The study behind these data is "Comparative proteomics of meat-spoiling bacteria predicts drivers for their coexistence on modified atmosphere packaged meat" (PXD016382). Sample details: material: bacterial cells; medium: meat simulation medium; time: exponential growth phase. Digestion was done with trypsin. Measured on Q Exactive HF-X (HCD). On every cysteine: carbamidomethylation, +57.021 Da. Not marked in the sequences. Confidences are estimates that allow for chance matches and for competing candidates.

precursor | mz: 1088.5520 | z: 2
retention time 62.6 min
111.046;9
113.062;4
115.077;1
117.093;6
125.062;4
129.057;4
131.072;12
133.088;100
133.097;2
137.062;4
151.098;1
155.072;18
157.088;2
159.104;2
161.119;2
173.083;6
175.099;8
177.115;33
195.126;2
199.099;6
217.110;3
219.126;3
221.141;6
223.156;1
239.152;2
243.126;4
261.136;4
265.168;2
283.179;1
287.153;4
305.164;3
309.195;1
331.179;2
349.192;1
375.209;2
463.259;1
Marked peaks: none
Interpretation: GFTSMELSTQLLM[Oxidation]FDAIQK
P(correct): 30%
Close rivals: GFTSM[Oxidation]ELSTQLLMFDAIQK (prob. 25%)
The peaks do not settle the modification site.